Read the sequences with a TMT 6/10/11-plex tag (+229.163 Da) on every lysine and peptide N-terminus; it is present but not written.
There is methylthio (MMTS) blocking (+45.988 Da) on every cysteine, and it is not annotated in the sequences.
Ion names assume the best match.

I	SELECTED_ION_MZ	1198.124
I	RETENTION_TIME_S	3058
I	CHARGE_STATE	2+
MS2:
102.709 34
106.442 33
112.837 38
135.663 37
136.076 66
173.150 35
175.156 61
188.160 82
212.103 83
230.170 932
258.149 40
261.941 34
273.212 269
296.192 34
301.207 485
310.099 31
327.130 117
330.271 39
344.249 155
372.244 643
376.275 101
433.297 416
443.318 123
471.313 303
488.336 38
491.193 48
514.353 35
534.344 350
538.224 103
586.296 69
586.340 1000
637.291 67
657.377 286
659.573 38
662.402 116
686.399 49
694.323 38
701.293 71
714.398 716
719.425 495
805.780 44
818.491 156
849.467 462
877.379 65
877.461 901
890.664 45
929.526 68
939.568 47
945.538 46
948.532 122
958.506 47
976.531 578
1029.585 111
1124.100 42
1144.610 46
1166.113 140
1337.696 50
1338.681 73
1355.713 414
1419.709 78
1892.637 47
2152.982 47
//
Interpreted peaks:
y1 +K: 376.275
y2 +G: 433.297
y3 +T: 534.344
y4 +Q: 662.402
y5 +G: 719.425
y6 +V: 818.491
y11: 1419.709
b1 +A: 301.207
b2 +A: 372.244
b3 +V: 471.313
b4 +D: 586.340
b5 +A: 657.377
b6 +G: 714.398
b7 +Y: 877.461
b8 +V: 976.531
y7-NH3: 929.526
y8-CH4SO: 1029.585
y9-CH4SO: 1144.610
y11-CH4SO: 1355.713
a1: 273.212
a2: 344.249
a3: 443.318
a6: 686.399
a7: 849.467
a8: 948.532
p-CH4SO^2+: 1166.113
int PN: 212.103
int PND: 327.130
int PNDM[Oxidation]QV: 701.293
imm Y: 136.076
whole tag: 230.170
Assignment: AAVDAGYVPNDM[Oxidation]QVGQTGK
Estimated confidence: confident
Modifications: oxidation on M12 | Chemical formula: C97[13C]8H169N25[15N]2O34S | Monoisotopic mass: 2394.2255 Da | Intensity explained: 87% | Bond coverage: 14 of 18 | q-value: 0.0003 | Stretches of unproven order: P9-Q13

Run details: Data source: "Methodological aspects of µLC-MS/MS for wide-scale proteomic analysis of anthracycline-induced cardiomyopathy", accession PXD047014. The sample was sourced from Oryctolagus cuniculus. Sample conditions: strain: New Zealand White; material: left ventricular myocardium; tmt channels: daunorubicin-treated and saline control, 3 animals each. For digestion, trypsin was used. Spectra from Q Exactive, fragmentation method HCD.